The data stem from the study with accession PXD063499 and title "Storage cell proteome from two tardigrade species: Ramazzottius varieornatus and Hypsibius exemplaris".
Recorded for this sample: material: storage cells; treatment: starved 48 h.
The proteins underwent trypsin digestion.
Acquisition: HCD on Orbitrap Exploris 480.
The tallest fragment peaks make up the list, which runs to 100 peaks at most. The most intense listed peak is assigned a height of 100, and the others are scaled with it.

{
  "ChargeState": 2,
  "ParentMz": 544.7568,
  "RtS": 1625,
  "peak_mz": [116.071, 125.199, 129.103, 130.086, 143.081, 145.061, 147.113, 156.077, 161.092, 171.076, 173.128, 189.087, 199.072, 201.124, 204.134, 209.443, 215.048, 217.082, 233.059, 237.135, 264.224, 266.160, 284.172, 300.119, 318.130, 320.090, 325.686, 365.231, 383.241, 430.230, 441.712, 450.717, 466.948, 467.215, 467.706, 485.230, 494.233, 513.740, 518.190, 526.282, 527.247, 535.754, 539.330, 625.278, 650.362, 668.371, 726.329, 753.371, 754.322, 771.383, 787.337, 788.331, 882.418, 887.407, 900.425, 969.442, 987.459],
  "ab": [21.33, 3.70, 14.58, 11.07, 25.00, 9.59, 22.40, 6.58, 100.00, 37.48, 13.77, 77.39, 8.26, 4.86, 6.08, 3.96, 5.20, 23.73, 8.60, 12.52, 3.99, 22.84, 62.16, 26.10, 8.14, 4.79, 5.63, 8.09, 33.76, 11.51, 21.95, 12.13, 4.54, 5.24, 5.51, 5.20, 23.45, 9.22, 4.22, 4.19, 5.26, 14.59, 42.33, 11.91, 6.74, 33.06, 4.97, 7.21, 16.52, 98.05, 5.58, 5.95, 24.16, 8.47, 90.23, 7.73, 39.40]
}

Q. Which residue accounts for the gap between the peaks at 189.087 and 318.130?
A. Here the gap is 129.043, a match for glutamate (E) with its residue mass of 129.043.

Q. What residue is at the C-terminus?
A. K (lysine).

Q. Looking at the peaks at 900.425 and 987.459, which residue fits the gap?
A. The peaks are 87.034 apart, matching serine (S) with residue mass 87.032.

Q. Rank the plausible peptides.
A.
1. TSECEGVVHK, probability 99%

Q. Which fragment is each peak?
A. [(129.103, "y1-H2O"), (130.086, "y1-NH3"), (147.113, "y1"), (161.092, "a2"), (171.076, "b2-H2O"), (189.087, "b2"), (199.072, "int SE-H2O"), (215.048, "int EC-H2O"), (217.082, "int SE"), (233.059, "int EC"), (237.135, "int VH"), (266.160, "y2-H2O"), (284.172, "y2"), (300.119, "b3-H2O"), (318.130, "b3"), (320.090, "int SEC"), (325.686, "y6-H2O++"), (365.231, "y3-H2O"), (383.241, "y3"), (441.712, "y8-H2O++"), (450.717, "y8++"), (485.230, "y9-H2O++"), (494.233, "y9++"), (535.754, "precursor-H2O++"), (539.330, "y5"), (650.362, "y6-H2O"), (668.371, "y6"), (753.371, "y7-H2O"), (771.383, "y7"), (787.337, "b8-H2O"), (882.418, "y8-H2O"), (900.425, "y8"), (969.442, "y9-H2O"), (987.459, "y9")]

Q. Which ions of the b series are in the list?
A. b2 and b3.

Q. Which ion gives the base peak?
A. m/z 161.092 is a2: the first 2 residues (TS), charge 1+, minus CO.